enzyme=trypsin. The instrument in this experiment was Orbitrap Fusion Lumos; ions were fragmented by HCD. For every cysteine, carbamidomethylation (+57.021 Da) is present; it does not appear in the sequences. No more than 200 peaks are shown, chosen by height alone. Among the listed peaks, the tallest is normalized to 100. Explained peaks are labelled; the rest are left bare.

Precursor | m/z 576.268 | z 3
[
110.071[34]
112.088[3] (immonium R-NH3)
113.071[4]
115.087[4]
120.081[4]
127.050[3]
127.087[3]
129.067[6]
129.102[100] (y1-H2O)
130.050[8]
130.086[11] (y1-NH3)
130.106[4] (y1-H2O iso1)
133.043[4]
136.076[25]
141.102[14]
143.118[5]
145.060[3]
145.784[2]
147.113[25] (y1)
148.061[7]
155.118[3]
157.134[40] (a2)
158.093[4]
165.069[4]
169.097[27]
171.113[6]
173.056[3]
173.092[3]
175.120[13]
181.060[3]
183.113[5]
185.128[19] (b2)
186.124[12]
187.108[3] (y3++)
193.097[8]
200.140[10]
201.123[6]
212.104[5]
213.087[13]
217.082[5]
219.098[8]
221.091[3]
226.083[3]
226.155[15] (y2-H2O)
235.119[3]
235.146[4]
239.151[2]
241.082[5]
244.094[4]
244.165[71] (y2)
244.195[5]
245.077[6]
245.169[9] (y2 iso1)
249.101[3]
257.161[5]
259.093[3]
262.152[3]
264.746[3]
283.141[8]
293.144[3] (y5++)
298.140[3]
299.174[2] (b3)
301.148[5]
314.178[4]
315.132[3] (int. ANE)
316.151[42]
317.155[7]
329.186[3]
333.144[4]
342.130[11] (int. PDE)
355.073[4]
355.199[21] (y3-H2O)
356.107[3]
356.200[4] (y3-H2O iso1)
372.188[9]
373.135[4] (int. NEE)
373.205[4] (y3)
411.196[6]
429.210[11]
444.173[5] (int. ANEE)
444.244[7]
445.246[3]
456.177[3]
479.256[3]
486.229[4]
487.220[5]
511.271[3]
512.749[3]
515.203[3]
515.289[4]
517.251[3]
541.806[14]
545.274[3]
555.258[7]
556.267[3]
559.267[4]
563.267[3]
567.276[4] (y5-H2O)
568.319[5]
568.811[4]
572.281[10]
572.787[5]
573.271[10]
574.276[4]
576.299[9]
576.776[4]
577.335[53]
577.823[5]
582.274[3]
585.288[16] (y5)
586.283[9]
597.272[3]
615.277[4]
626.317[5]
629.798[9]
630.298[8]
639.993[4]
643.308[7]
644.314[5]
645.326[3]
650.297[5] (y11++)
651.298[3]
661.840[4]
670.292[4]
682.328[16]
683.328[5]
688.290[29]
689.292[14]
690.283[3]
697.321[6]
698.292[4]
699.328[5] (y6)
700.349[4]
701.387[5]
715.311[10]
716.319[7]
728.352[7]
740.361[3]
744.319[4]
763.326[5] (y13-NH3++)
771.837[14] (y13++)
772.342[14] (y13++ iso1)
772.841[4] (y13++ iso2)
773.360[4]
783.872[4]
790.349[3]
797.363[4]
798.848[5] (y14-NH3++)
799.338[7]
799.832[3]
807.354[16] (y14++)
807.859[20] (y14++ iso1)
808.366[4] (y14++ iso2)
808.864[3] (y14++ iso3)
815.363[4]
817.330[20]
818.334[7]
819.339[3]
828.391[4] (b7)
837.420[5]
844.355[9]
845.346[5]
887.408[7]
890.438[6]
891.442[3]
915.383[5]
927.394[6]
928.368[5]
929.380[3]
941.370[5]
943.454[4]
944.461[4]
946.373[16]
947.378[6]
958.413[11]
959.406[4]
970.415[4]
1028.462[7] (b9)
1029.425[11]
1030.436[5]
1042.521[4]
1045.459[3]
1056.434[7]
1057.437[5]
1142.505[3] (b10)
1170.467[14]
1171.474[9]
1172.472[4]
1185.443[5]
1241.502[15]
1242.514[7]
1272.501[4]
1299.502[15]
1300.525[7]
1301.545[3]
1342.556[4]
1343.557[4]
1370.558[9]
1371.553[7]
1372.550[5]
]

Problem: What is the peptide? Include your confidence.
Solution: LANEERDAENPDEPK (99%)
Probably mixed in: KGAGDGSDEEVDGKADGAEAKPAE (4+, m/z 576.51): 148.06 = y1 | 186.12 = b2 | 219.10 = y2 | 257.16 = b3 | 316.15 = y3 | 429.21 = b5 | 444.24 = y4 | 486.23 = b6 | 688.29 = b8 | 817.33 = b9 | 887.41 = y9 | 946.37 = b10